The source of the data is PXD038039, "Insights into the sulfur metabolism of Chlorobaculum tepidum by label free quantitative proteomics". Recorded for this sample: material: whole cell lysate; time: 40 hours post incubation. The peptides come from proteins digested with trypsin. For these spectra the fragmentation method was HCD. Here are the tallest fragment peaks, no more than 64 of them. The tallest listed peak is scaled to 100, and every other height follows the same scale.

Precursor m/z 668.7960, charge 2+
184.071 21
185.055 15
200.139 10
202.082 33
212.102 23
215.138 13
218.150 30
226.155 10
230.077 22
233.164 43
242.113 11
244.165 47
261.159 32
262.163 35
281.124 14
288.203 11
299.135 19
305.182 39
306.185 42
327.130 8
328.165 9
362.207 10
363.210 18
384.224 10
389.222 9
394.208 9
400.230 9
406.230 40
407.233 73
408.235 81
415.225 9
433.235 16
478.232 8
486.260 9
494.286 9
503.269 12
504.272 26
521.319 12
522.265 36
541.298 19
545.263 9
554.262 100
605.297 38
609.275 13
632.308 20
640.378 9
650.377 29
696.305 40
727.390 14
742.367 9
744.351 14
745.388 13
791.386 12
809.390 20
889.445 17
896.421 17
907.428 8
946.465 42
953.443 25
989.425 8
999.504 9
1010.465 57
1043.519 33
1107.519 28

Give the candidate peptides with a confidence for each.
- NDPGGSLSMSM[Oxidation]PK - 85%
- NDPGGSLSM[Oxidation]SMPK - 10%
The peaks do not settle the modification site.

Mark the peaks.
a2 at 202.082, internal PGG at 212.102, y2-H2O at 226.155, b2 at 230.077, y2 at 244.165, a3 at 299.135, b3 at 327.130, y4 at 478.232, y11-CH4SO 2+ at 522.265, y11 2+ at 554.262, y5 at 609.275, y6-CH4SO at 632.308, y6 at 696.305, y7-CH4SO at 745.388, y7-H2O at 791.386, y7 at 809.390, y9-CH4SO at 889.445, y8 at 896.421, y10-CH4SO at 946.465, y9 at 953.443, y10 at 1010.465, y11-CH4SO at 1043.519, y11 at 1107.519

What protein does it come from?
N-acetylmuramoyl-L-alanine amidase (CT1225, Q8KD30), residues 236 to 248.

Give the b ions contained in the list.
b2 and b3.

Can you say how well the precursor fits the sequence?
The error is -1.8 ppm relative to the theoretical m/z of 668.7972.